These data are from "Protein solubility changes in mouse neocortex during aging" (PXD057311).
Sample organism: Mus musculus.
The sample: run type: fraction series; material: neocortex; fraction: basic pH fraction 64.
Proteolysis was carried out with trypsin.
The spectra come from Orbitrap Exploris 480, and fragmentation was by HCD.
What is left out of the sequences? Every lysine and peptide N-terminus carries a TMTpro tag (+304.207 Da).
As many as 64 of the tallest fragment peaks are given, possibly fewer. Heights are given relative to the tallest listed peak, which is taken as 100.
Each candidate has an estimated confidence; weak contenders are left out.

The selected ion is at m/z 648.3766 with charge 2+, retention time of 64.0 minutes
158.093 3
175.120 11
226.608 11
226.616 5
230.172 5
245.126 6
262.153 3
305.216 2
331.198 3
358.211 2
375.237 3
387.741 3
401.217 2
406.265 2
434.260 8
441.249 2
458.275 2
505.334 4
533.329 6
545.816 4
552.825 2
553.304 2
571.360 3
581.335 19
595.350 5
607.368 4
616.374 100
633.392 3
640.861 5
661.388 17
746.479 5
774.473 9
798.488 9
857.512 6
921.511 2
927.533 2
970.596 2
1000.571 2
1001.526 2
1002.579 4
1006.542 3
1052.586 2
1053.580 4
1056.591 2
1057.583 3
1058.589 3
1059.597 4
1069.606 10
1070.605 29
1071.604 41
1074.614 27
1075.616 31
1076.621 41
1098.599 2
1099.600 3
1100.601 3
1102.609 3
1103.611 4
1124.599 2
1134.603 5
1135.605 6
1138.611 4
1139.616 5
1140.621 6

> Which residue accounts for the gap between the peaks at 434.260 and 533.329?
The observed gap, 99.069, agrees with the residue mass of valine (V), 99.068.

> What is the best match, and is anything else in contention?
EVQLM(+15.99)LSR
Assignment confidence: 0.99
Other possibilities: -

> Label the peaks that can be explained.
y1-NH3 158.093; y1 175.120; y2-NH3 245.126; y2 262.153; tag ion 305.216; y3-NH3 358.211; y3 375.237; a1 406.265; b1 434.260; y4-CH4SO 458.275; a2 505.334; b2 533.329; y5-CH4SO 571.360; precursor-CH4SO 2+ 616.374; a3 633.392; b3 661.388; a4 746.479; b4 774.473; y7-CH4SO 798.488; b5-CH4SO 857.512; b5 921.511; b6-CH4SO 970.596; b7-H2O 1103.611

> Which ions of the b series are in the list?
b1, b2, b3, b4 and b5.

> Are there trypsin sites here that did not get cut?
The peptide contains none.

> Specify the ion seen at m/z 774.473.
The peak at m/z 774.473 is the ion b4, which here means the first 4 residues (EVQL), charge 1+.